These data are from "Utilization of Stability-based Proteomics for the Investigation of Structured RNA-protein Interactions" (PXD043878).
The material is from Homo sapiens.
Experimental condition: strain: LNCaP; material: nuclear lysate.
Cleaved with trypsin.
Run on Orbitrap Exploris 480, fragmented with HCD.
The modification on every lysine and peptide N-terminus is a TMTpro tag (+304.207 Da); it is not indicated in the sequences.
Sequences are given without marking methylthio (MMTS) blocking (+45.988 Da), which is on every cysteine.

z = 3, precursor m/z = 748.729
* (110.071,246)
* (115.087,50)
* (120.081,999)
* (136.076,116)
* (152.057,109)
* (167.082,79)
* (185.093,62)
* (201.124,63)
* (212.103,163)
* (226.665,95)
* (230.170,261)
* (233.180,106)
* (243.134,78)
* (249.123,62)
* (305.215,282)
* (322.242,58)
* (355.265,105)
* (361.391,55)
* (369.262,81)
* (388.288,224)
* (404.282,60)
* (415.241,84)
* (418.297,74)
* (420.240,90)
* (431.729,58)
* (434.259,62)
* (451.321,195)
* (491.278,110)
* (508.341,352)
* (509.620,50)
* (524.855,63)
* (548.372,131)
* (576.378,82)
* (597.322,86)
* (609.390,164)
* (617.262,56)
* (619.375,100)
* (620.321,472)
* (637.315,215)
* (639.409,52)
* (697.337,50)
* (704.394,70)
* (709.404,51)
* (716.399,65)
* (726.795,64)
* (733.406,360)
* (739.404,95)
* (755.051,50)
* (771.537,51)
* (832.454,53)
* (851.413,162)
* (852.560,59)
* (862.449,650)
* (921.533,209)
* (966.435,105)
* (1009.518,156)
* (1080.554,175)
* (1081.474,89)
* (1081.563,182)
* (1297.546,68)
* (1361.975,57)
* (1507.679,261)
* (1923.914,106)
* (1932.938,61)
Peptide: KPITDDDVDRISLC
ID confidence: probable
Mods: only the fixed ones; Cleavages seen: 7 of 13; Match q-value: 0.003; Protein match: Coatomer subunit beta (COPB1, P53618); Location: 603-616; Protein's organism: Homo sapiens; Precursor neutral mass: 2243.165 Da; Cleavage: one end was not made by the enzyme; Order not shown by the fragments: P2-I3, V8-D9, R10-C14
Peaks accounted for: tag ion (305.215) | y13 (1507.679) | y5 (637.315) | y7 (851.413) | y8 (966.435) | y9 (1081.474) | b1^2+ (369.262) | y11 (1297.546) | b4^2+ (524.855)